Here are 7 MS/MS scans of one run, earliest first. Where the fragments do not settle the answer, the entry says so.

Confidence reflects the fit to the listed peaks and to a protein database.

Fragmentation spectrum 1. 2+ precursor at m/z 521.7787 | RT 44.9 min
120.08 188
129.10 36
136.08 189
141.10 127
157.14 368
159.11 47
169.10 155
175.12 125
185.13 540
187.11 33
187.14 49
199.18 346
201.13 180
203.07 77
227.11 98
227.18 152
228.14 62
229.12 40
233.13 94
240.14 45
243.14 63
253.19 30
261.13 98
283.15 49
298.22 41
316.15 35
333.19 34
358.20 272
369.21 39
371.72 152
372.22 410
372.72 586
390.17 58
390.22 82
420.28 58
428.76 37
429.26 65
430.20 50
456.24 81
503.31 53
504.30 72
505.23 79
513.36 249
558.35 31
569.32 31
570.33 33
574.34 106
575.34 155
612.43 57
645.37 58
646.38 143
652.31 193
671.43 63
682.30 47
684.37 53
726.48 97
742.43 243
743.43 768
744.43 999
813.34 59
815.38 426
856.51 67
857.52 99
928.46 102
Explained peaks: y1 +R (175.12); y3 +QS (390.22); y5 +FD (652.31); y6 +Y (815.38); y7 +L (928.46); b2 +IL (227.18); a2 (199.18); imm. F (120.08); imm. Y (136.08)
Potential peptides:
1) ILYFDQSR via the M+1 peak, high
Precursor neutral mass: 1041.543 Da (M+1 peak)

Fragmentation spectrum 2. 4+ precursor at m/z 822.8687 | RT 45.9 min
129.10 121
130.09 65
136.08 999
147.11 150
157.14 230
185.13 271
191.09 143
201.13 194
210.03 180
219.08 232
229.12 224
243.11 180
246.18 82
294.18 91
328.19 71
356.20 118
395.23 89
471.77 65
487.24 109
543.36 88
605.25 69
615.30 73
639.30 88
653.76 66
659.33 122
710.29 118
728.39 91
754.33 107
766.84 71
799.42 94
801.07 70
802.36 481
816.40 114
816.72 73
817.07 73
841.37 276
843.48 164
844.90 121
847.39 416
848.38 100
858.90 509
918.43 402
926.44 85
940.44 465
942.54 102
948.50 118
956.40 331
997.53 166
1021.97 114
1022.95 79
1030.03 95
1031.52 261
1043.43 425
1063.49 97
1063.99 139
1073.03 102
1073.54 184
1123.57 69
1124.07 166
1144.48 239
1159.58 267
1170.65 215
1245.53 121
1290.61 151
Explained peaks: y1 +K (147.11); y2 +F (294.18); y3 +T (395.23); y5 +DE (639.30); y6 +D (754.33); y7 +S (841.37); y8 +D (956.40); y9 +S (1043.43); y10 +T (1144.48); y11 +T (1245.53); b2 +LA (185.13); b14 2+ (802.36); b15 2+ +I (858.90); b16 2+ +Y (940.44); b17 2+ +Y (1021.97); y1-H2O (129.10); y1-NH3 (130.09); b18-H2O 2+ (1063.49); b18-NH3 2+ (1063.99); a2 (157.14); int(DI-CO) (201.13); int(DI) (229.12); imm. Y (136.08)
Potential peptides:
1) LALNSDIEHNHDEDIYYTTSDSDDETFK via the M+1 peak, very high
Precursor neutral mass: 3287.446 Da (M+1 peak)

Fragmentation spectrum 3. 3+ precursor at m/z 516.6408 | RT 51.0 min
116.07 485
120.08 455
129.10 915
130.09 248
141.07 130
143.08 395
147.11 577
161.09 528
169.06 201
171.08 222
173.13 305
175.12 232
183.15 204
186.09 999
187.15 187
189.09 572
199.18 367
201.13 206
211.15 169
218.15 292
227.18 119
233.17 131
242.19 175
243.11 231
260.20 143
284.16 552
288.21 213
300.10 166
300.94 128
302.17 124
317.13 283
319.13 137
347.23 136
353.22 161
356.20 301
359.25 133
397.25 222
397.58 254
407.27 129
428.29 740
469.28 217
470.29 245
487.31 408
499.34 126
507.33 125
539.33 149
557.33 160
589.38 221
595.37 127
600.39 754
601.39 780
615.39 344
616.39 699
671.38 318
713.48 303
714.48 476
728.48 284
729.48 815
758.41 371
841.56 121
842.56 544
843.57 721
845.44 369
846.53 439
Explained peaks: y1 +K (147.11); y2 +A (218.15); y4 +PL (428.29); y5 +E (557.33); y6 +N (671.38); y7 +S (758.41); y8 +S (845.44); b2 +LK (242.19); b5 +LFS (589.38); y1-H2O (129.10); y1-NH3 (130.09); y2-NH3 (201.13); y5-H2O (539.33); imm. F (120.08)
Potential peptides:
1) LKLFSLSSNEPLAK via the M+1 peak, very high
Precursor neutral mass: 1546.901 Da (M+1 peak)

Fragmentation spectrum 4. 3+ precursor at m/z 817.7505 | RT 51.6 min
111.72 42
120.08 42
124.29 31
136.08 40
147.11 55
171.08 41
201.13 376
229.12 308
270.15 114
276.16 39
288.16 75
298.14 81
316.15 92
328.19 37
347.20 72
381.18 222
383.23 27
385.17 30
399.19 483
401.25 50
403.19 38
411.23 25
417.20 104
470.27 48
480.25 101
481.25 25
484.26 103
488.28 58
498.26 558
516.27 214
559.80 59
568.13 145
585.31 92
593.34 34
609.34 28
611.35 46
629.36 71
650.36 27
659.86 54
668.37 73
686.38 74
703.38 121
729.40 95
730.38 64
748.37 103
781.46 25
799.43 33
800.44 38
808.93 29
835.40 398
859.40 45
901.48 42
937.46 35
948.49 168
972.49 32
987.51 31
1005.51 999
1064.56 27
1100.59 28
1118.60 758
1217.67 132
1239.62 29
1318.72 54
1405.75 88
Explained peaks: y7 (729.40); y8 +A (800.44); y9 +T (901.48); y10 +Y (1064.56); b10 (1239.62); imm. F (120.08); imm. Y (136.08)
Potential peptides:
1) RLYAYLDQSEFYTAPVEASAR via the M+1 peak, low
Precursor neutral mass: 2450.230 Da (M+1 peak)

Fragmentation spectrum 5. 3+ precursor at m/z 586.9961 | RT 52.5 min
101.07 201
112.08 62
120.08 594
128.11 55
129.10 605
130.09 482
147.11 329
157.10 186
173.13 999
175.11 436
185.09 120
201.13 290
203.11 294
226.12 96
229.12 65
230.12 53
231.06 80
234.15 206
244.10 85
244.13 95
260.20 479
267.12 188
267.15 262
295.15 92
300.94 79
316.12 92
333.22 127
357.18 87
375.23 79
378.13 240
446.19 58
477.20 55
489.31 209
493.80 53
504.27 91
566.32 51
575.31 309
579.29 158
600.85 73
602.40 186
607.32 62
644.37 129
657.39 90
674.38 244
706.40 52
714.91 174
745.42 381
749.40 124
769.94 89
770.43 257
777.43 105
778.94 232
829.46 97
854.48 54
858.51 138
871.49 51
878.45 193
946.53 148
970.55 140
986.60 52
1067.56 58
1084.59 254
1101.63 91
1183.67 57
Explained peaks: y3 2+ +TER (203.11); y5 +IG (575.31); y6 +V (674.38); y7 +A (745.42); y8 +L (858.51); b4 (357.18)
Potential peptides:
1) LGEGVSELGGLAVIGTER via the M+2 peak, high
2) GVSDSIQLTLKGVENAK, very low
More than one sequence is compatible with the scan.
Precursor neutral mass: 1757.966 Da (M+2 peak)

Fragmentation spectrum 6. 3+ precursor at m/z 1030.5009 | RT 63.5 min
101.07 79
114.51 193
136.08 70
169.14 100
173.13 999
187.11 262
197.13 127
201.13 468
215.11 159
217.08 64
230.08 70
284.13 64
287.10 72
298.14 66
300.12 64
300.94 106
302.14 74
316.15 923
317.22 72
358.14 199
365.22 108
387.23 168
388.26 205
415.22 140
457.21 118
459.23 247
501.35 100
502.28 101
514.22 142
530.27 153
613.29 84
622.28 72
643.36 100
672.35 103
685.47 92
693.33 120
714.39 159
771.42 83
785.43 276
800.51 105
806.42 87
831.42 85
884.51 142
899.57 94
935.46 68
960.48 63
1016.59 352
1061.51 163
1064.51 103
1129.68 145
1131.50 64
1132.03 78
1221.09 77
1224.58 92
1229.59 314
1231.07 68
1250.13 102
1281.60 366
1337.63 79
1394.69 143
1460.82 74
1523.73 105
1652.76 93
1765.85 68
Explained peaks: y3 +FAK (365.22); y4 +H (502.28); y7 +NNT (831.42); y8 +E (960.48); y9 +T (1061.51); y10 +Y (1224.58); y11 +G (1281.60); y12 +L (1394.69); y13 +E (1523.73); y14 +E (1652.76); y15 +L (1765.85); y21 2+ (1229.59); y23 2+ +SE (1337.63); b2 +TV (201.13); b3 +D (316.15); b4 +V (415.22); y21-NH3 2+ (1221.09); b3-H2O (298.14); b6-H2O (613.29); a2 (173.13); a4 (387.23); int(PV-CO) (169.14); int(VS) (187.11); int(PV) (197.13); int(VD) (215.11); int(SE) (217.08); int(DVS-H2O) (284.13); int(DVS) (302.14); int(ENN) (358.14); int(PVFD) (459.23); int(PVFDYA) (693.33); imm. Y (136.08)
Potential peptides:
1) TVDVSEPVFDYALEELGYTENNTHFAK via the M+1 peak, very high
Precursor neutral mass: 3088.481 Da (M+1 peak)

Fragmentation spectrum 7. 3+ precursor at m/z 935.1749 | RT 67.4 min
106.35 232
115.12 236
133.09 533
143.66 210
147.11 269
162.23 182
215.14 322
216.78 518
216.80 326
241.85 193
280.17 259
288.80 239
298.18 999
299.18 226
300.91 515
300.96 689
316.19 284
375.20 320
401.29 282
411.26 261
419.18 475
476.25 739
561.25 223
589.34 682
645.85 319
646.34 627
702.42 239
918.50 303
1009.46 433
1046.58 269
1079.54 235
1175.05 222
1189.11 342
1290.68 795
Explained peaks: y1 +K (147.11); y3 +NN (375.20); y4 +T (476.25); y5 +L (589.34); y6 +I (702.42); y8 +DT (918.50); y11 +PFQ (1290.68); y11 2+ (645.85); b2 +IT (215.14); b3 +T (316.19); b3-H2O (298.18); b4-H2O (411.26); int(AIGG) (299.18); y11 2+ M+1 (646.34)
Potential peptides:
1) ITTLPLAIGGLMSDQPFQDTILTNNK via the M+2 peak, high
2) ITTLPLAIGGLMSDQ(+0.98)PFQDTILTNNK via the M+1 peak, very low
A deamidated peptide is hard to tell from a heavier isotope of the unmodified one.
Precursor neutral mass: 2802.503 Da (M+2 peak)

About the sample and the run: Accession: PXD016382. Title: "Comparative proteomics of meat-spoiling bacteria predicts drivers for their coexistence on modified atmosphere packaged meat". Experimental condition: material: bacterial cells; medium: meat simulation medium; time: exponential growth phase. The proteins had been digested by trypsin. Instrument: Q Exactive HF-X, HCD.